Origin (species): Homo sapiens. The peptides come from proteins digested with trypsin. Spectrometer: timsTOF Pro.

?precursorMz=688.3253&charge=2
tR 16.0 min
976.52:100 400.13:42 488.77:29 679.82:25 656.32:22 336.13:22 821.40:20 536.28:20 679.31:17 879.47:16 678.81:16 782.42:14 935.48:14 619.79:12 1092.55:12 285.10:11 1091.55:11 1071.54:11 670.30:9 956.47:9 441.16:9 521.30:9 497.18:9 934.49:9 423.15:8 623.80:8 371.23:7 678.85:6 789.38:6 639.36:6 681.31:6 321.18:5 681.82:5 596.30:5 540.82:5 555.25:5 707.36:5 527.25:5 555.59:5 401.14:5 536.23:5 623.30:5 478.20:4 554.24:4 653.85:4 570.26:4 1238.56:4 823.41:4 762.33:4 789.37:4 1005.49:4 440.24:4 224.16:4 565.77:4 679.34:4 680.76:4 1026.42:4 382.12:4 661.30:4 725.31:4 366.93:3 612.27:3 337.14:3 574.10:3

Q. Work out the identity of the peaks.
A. 782.42 y(7)+, 879.47 y(8)+, 440.24 y(8)++, 976.52 y(9)+, 488.77 y(9)++, 1091.55 y(10)+, 619.79 y(11)++, 285.10 b(2)+, 400.13 b(3)+, 497.18 b(4)+, 762.33 b(7)+, 336.13 b(3)-CH4SO+, 382.12 b(3)-H2O+, 337.14 b(6)-H2O++, 656.32 precursor-CH4SO++, 679.31 precursor-H2O++, 679.82 precursor-NH3++, 1092.55 y(10)+ isotope

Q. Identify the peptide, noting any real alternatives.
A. HM(ox)DPPPAPVQDR
Confidence: very strong
Probable co-eluting peptide: EC(pam)HLNADTVSSK (2+, m/z 687.82): 321.18 y(3)+, 441.16 b(3)+, 521.30 y(5)+, 554.24 b(4)+, 707.36 y(7)+, 821.40 y(8)+, 934.49 y(9)+, 1071.54 y(10)+